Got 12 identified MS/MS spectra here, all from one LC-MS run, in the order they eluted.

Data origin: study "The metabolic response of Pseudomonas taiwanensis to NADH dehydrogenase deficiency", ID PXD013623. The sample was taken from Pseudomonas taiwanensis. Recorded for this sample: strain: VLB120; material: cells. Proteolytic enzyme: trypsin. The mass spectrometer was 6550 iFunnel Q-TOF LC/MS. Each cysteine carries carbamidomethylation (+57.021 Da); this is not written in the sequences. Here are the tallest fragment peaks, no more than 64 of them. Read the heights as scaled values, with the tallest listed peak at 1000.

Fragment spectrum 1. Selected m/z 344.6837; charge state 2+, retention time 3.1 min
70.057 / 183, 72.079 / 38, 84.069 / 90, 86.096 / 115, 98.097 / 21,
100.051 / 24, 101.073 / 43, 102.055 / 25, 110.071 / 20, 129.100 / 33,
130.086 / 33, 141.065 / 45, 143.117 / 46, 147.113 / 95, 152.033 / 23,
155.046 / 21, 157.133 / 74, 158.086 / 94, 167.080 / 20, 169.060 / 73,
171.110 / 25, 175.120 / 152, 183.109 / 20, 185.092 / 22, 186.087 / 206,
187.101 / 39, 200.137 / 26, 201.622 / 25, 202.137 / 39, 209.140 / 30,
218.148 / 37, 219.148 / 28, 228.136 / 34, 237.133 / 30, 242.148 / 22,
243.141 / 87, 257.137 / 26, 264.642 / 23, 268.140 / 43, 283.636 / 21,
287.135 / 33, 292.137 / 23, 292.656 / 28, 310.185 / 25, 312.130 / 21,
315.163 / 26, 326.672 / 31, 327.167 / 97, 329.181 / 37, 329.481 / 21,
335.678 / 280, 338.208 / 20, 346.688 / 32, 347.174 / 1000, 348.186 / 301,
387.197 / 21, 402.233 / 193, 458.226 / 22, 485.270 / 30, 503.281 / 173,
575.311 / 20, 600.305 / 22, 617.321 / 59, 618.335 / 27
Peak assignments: y1 at 147.113; y2 at 218.148; y4 at 402.233; y4^2+ at 201.622; y5 at 503.281; y6 at 617.321; b2 at 186.087; b3 at 287.135; y1-H2O at 129.100; y1-NH3 at 130.086; y2-H2O at 200.137; y5-H2O at 485.270; y5-H2O^2+ at 243.141; y6-NH3 at 600.305; b2-NH3 at 169.060; p-H2O^2+ at 335.678
Best match: ANTPSAK, high
PTMs: none
Precursor error: -3.3 ppm
Neutral mass: 687.353 Da
Order not fixed by the main ion series: P4-S5

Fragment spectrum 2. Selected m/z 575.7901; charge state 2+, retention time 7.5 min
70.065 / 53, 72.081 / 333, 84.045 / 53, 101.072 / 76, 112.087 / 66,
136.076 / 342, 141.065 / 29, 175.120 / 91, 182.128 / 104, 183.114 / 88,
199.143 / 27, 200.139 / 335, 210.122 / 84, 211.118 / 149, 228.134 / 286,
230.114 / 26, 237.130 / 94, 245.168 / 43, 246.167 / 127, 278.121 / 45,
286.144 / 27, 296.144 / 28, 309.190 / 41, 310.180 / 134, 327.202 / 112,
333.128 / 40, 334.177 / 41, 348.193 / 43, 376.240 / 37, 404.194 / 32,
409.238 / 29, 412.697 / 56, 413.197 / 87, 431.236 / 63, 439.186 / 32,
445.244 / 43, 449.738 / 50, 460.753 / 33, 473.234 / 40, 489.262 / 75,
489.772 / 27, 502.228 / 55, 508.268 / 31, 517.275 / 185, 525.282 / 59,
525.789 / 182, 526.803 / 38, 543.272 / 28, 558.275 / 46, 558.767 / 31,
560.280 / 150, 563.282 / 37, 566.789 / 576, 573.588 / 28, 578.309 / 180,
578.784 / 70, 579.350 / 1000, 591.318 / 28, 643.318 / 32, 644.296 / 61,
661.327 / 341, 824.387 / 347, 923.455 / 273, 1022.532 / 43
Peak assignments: y1 at 175.120; y4 at 431.236; y5 at 560.280; y6 at 661.327; y7 at 824.387; y7^2+ at 412.697; y8 at 923.455; y9 at 1022.532; b2 at 228.134; b3 at 327.202; b5 at 591.318; y6-H2O at 643.318; y6-NH3 at 644.296; b2-H2O at 210.122; b3-H2O at 309.190; b3-NH3 at 310.180; b4-NH3 at 473.234; a1 at 101.072; a2 at 200.139; p-H2O^2+ at 566.789; int. VV at 199.143; imm. V at 72.081; imm. E-H2O at 84.045; imm. R-NH3 at 112.087; imm. Y at 136.076
Best match: QVVYTENAAR, very high
PTMs: none
Precursor error: -10.6 ppm
Neutral mass: 1149.566 Da
Order not fixed by the main ion series: N7-A9

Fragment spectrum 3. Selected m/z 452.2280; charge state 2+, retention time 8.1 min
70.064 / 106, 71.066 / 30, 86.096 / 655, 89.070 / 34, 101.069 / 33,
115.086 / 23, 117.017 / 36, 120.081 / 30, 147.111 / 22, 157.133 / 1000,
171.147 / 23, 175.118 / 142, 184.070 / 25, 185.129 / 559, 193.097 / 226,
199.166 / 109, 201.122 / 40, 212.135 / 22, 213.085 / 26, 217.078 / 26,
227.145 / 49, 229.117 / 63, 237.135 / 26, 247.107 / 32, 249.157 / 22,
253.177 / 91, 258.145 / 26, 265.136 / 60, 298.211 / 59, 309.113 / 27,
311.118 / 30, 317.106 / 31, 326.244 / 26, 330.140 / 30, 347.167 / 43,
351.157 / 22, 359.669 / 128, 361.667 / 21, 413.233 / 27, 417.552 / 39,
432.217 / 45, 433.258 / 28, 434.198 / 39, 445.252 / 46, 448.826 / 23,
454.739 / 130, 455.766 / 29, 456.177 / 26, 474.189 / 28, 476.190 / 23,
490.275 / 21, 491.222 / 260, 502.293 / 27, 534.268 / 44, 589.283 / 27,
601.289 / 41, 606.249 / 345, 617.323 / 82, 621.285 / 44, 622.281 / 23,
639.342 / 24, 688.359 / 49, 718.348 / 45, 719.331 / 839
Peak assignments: y1 at 175.118; y3 at 347.167; y4 at 434.198; y5 at 491.222; y6 at 606.249; y7 at 719.331; b2 at 185.129; b3 at 298.211; b4 at 413.233; y3-NH3 at 330.140; y5-NH3 at 474.189; a2 at 157.133; int. LD-CO at 201.122; int. LD at 229.117; int. DGSG at 317.106; imm. L/I at 86.096
Best match: AILDGSGDR, very high
PTMs: none
Precursor error: -4.8 ppm
Neutral mass: 902.441 Da
Order not fixed by the main ion series: A1-I2, G7-D8

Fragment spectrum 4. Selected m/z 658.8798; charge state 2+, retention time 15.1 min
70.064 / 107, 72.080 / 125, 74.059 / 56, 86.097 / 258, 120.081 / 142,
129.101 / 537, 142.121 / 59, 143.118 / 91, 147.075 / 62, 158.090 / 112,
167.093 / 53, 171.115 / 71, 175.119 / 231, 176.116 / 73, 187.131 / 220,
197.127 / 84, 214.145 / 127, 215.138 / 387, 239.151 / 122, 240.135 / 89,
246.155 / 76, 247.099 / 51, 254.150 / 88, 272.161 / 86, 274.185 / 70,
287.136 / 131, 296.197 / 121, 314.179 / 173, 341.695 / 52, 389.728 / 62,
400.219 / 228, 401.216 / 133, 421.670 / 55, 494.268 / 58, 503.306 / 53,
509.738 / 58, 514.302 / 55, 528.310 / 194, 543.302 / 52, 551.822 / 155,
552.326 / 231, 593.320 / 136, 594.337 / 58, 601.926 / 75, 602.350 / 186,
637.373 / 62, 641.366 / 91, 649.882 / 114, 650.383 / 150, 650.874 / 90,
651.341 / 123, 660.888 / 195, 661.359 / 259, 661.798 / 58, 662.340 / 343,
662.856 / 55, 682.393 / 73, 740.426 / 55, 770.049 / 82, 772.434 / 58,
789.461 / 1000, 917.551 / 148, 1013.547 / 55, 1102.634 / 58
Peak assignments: y1 at 175.119; y2 at 246.155; y4 at 494.268; y7 at 789.461; y8 at 917.551; y10 at 1102.634; y10^2+ at 551.822; y11^2+ at 602.350; b2 at 215.138; b3 at 272.161; b4 at 400.219; b5 at 528.310; y1-NH3 at 158.090; y7-NH3 at 772.434; y9-H2O^2+ at 514.302; y10-NH3^2+ at 543.302; b2-H2O at 197.127; b3-H2O at 254.150; p-H2O^2+ at 649.882; p-NH3^2+ at 650.383; int. TGQ at 287.136; int. PVV at 296.197; int. GQK at 314.179; imm. P at 70.064; imm. V at 72.080; imm. T at 74.059; imm. L/I at 86.097; imm. F at 120.081
Best match: ITGQKPVVTFAR, very high
PTMs: none
Precursor error: -12.3 ppm
Neutral mass: 1315.745 Da
Order not fixed by the main ion series: P6-V8, T9-F10

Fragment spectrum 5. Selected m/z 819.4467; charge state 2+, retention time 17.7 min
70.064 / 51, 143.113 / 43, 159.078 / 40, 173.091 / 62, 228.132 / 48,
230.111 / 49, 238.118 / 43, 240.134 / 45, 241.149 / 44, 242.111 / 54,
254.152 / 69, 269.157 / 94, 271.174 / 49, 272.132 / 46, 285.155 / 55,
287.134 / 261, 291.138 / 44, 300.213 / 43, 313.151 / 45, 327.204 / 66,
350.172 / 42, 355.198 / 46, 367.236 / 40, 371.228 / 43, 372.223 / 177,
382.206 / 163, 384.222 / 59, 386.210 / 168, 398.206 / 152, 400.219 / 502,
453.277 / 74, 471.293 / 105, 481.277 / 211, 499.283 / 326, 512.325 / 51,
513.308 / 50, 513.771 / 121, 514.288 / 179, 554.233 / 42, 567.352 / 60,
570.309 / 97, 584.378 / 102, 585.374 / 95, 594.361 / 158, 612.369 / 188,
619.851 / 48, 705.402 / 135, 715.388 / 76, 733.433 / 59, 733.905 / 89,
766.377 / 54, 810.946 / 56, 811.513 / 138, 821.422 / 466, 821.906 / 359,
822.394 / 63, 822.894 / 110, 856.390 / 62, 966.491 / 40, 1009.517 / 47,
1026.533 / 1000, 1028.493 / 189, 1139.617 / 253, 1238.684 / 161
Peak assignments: y3 at 386.210; y10 at 1026.533; y10^2+ at 513.771; y11 at 1139.617; y11^2+ at 570.309; y12 at 1238.684; y12^2+ at 619.851; b2 at 173.091; b3 at 230.111; b4 at 287.134; b5 at 400.219; b6 at 499.283; b7 at 612.369; y2-NH3 at 272.132; y10-NH3 at 1009.517; b5-H2O at 382.206; b6-H2O at 481.277; b7-H2O at 594.361; a5 at 372.223; a6 at 471.293; a7 at 584.378; p-NH3^2+ at 810.946; int. GGI at 228.132; int. PGS at 242.111; int. PGSA at 313.151; int. GGIV at 327.204; int. EKP at 355.198; imm. P at 70.064
Best match: TAGGIVLPGSAAEKPNR, high
PTMs: none
Precursor error: -6.6 ppm
Neutral mass: 1636.879 Da
Order not fixed by the main ion series: T1-A2, P8-K14, P15-R17

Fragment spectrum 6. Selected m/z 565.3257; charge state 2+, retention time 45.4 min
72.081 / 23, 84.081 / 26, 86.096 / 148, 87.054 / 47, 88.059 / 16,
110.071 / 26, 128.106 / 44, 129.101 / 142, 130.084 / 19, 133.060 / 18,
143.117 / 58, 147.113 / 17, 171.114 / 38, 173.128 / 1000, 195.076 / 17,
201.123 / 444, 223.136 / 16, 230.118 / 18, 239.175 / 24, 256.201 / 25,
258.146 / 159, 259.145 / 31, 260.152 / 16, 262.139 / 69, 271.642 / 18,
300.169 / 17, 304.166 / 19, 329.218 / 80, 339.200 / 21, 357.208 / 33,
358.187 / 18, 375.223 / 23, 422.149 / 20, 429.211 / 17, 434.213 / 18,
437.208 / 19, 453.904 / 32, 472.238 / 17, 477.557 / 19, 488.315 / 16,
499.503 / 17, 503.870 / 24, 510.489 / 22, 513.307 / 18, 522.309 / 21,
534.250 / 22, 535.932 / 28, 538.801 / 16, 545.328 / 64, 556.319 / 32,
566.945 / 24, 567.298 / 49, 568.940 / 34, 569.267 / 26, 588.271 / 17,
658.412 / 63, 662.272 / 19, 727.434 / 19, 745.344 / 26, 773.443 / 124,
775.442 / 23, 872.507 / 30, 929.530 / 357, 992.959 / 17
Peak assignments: y1 at 147.113; y2 at 262.139; y3 at 375.223; y5 at 545.328; y6 at 658.412; y7 at 773.443; y8 at 872.507; y9 at 929.530; b2 at 201.123; b3 at 258.146; b5 at 472.238; y1-H2O at 129.101; y1-NH3 at 130.084; b4-H2O at 339.200; a2 at 173.128; p-H2O^2+ at 556.319; int. LG-CO at 143.117; int. LG at 171.114; imm. V at 72.081; imm. K-NH3 at 84.081; imm. L/I at 86.096
Best match: SLGVDLGIIDK, very high
PTMs: none
Precursor error: -1.9 ppm
Neutral mass: 1128.637 Da
Order not fixed by the main ion series: S1-L2, G7-I8

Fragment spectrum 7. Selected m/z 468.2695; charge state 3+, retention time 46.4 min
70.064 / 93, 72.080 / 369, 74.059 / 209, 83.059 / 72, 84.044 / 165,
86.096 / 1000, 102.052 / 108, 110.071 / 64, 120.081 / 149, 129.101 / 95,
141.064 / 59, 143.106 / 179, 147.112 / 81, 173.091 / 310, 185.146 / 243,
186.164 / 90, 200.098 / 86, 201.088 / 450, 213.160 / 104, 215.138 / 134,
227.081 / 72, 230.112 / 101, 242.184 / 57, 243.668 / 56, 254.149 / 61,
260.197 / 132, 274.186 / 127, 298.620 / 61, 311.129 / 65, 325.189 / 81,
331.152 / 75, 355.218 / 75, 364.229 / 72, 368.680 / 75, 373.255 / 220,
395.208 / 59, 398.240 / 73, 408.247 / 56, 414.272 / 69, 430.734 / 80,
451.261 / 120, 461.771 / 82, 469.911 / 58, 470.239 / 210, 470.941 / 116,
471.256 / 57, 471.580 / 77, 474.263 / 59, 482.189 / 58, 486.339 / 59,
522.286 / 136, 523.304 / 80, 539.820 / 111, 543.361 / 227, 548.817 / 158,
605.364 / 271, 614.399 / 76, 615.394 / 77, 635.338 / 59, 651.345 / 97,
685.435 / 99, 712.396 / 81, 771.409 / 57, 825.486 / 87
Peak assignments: y2 at 274.186; y3 at 373.255; y4 at 486.339; y5 at 543.361; y6 at 614.399; y7 at 685.435; b2 at 213.160; b7-H2O at 771.409; imm. V at 72.080; imm. T at 74.059; imm. E-H2O at 84.044; imm. L/I at 86.096; imm. F at 120.081
Best match: VLTQFEAAGLVVR, very high
PTMs: none
Precursor error: -8.1 ppm
Neutral mass: 1401.787 Da
Order not fixed by the main ion series: V1-L2, T3-E6, V12-R13

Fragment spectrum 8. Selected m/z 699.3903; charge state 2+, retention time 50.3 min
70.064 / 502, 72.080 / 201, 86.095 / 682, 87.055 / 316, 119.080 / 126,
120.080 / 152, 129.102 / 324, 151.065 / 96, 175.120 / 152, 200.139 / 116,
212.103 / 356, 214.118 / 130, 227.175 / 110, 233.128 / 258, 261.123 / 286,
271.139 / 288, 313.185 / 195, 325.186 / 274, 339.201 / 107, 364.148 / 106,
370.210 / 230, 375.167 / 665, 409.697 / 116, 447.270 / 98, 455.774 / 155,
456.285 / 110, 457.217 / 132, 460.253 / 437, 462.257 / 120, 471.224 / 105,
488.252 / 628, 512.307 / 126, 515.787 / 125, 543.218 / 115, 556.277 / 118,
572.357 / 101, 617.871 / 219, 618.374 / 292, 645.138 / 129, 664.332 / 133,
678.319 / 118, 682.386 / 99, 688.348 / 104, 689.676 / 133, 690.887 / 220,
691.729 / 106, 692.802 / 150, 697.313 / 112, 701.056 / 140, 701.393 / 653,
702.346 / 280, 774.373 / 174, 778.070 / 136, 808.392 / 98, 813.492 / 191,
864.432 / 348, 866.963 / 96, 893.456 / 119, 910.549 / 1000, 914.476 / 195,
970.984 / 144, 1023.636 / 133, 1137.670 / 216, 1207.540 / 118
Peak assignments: y1 at 175.120; y6 at 572.357; y8 at 813.492; y9 at 910.549; y9^2+ at 455.774; y10 at 1023.636; y11 at 1137.670; y12^2+ at 617.871; b2 at 261.123; b3 at 375.167; b4 at 488.252; y9-NH3^2+ at 447.270; b4-NH3 at 471.224; a2 at 233.128; a4 at 460.253; p-NH3^2+ at 690.887; int. PN at 212.103; int. PNL at 325.186; int. PIQ at 339.201; imm. P at 70.064; imm. L/I at 86.095; imm. N at 87.055; y12^2+ isotope at 618.374
Best match: YPNLPIQIGGGIR, very high
PTMs: none
Precursor error: -11.9 ppm
Neutral mass: 1396.766 Da
Order not fixed by the main ion series: I6-Q7, I8-I12

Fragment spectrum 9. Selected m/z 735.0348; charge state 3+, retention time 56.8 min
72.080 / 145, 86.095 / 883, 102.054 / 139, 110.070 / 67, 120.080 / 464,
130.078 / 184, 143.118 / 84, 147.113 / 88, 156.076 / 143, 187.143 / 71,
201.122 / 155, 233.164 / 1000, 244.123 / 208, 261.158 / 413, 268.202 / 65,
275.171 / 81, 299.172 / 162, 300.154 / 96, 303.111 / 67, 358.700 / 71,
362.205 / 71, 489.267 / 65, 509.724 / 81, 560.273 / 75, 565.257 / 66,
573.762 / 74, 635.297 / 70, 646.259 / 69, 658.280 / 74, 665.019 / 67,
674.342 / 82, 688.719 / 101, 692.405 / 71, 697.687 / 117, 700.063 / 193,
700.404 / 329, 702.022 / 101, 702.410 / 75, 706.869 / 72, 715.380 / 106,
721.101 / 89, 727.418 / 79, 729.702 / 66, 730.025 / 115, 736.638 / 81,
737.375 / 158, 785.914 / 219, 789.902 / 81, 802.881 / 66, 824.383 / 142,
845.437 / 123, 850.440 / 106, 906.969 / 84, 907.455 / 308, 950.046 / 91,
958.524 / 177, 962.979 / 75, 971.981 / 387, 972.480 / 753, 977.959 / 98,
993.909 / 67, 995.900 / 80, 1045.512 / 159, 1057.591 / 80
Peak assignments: y1 at 147.113; y3 at 275.171; y5 at 489.267; y7^2+ at 358.700; y8 at 845.437; y9 at 958.524; y10 at 1057.591; y15^2+ at 785.914; y16^2+ at 850.440; y18^2+ at 971.981; y19^2+ at 1045.512; b2 at 261.158; b10^2+ at 573.762; b16^2+ at 907.455; y2-NH3 at 201.122; y18-H2O^2+ at 962.979; b10-NH3^2+ at 565.257; a2 at 233.164; a3 at 362.205; imm. V at 72.080; imm. L/I at 86.095; imm. E at 102.054; imm. H at 110.070; imm. F at 120.080; y18^2+ isotope at 972.480
Best match: LFENEAAFSHVIELNVDGAK, very high
PTMs: none
Precursor error: -6.0 ppm
Neutral mass: 2202.083 Da
Order not fixed by the main ion series: E3-N4, A6-H10, L14-N15, G18-A19

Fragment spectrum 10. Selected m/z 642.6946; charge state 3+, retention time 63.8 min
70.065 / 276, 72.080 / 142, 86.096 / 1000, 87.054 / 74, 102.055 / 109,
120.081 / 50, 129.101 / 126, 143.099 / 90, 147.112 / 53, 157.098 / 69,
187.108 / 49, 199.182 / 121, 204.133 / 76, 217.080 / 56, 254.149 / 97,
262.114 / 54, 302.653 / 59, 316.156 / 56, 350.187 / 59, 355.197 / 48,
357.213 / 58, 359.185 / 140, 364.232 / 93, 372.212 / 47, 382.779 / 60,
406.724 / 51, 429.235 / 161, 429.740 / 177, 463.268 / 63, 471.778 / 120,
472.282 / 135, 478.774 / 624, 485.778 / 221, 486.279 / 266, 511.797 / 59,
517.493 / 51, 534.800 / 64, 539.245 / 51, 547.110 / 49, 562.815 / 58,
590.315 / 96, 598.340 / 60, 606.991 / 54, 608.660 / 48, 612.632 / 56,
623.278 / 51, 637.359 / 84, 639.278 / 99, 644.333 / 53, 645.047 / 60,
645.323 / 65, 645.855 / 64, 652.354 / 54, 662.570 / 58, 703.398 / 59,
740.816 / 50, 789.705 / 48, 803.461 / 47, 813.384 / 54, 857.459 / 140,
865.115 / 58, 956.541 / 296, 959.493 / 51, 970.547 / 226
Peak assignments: y1 at 147.112; y5 at 590.315; y6 at 703.398; y9 at 956.541; y9^2+ at 478.774; b3 at 364.232; b6^2+ at 372.212; b7 at 857.459; b7^2+ at 429.235; b8 at 970.547; b8^2+ at 485.778; b10^2+ at 562.815; y1-H2O at 129.101; y3-NH3 at 357.213; a2 at 199.182; int. GV at 157.098; int. SE at 217.080; int. PGV at 254.149; imm. P at 70.065; imm. V at 72.080; imm. L/I at 86.096; imm. E at 102.055; b7^2+ isotope at 429.740; b8^2+ isotope at 486.279
Best match: LLHIHENIPGVLSEINK, very high
PTMs: none
Precursor error: -6.0 ppm
Neutral mass: 1925.062 Da
Order not fixed by the main ion series: L1-H3, I4-E6, P9-G10, S13-N16

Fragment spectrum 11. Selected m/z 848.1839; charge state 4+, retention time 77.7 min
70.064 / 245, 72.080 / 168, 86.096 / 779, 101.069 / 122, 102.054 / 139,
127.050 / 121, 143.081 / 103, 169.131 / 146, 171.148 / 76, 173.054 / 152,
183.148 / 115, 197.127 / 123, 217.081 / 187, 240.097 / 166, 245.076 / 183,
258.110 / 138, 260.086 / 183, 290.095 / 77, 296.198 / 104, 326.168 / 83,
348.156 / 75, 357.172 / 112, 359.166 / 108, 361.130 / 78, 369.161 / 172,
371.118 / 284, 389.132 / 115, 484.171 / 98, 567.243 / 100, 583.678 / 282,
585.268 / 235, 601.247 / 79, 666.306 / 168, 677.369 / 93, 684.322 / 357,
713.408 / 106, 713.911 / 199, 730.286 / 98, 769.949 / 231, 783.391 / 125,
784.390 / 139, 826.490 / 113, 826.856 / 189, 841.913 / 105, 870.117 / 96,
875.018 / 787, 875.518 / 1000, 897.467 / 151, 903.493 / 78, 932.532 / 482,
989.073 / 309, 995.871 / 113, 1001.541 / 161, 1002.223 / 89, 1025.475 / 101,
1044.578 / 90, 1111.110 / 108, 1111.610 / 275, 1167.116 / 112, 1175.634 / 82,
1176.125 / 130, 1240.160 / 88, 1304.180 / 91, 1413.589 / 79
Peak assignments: y12^2+ at 713.408; y13^2+ at 769.949; y14^2+ at 826.490; y15^2+ at 875.018; y15^3+ at 583.678; y16^2+ at 932.532; y17^2+ at 989.073; y19^2+ at 1111.110; y20^2+ at 1175.634; y22^2+ at 1304.180; b2 at 173.054; b3 at 260.086; b4 at 389.132; b7 at 684.322; b8 at 783.391; b13 at 1413.589; y18-H2O^2+ at 1044.578; y20-NH3^2+ at 1167.116; b4-H2O at 371.118; b6-H2O at 567.243; b7-H2O at 666.306; int. PV at 197.127; int. SE at 217.081; int. EQ-H2O at 240.097; int. ED at 245.076; int. EQ at 258.110; int. PVV at 296.198; int. EPV at 326.168; imm. P at 70.064; imm. V at 72.080; imm. L/I at 86.096; imm. E at 102.054; y15^2+ isotope at 875.518; y19^2+ isotope at 1111.610; y20^2+ isotope at 1176.125
Best match: GDSEPVVVEQEDEIDPILLRPVDDLELTVR, high
PTMs: none
Precursor error: -5.4 ppm
Neutral mass: 3388.706 Da
Order not fixed by the main ion series: G1-D2, P5-V7, E9-Q10, D12-E13, L19-R30

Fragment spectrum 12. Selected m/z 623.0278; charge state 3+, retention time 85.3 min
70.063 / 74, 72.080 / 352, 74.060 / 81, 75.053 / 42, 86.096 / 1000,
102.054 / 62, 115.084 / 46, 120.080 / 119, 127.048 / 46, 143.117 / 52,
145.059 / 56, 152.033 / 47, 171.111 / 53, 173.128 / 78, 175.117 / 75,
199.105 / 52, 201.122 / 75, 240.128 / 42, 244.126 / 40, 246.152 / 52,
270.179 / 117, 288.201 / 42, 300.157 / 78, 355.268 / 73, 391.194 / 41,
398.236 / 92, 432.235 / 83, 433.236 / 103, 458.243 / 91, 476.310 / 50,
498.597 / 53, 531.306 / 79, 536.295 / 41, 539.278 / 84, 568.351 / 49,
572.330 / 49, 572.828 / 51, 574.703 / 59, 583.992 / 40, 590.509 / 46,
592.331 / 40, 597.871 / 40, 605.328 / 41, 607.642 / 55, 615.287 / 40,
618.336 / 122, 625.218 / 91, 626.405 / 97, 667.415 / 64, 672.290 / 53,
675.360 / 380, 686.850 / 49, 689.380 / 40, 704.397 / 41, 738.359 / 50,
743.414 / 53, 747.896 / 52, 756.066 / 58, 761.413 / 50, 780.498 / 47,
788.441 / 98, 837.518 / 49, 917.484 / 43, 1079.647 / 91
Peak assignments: y1 at 175.117; y3 at 432.235; y4 at 531.306; y5 at 618.336; y6 at 675.360; y7 at 788.441; y8 at 917.484; b2 at 171.111; b3 at 270.179; b7 at 568.351; b8 at 667.415; b9 at 780.498; b10 at 837.518; b12 at 1079.647; y11-NH3^2+ at 592.331; a2 at 143.117; int. GS at 145.059; int. GLE at 300.157; imm. V at 72.080; imm. L/I at 86.096; imm. E at 102.054
Best match: LGVIGAGVIGLELGSVWAR, very high
PTMs: none
Precursor error: -6.0 ppm
Neutral mass: 1866.062 Da
Order not fixed by the main ion series: L1-G2, I4-G7, W17-A18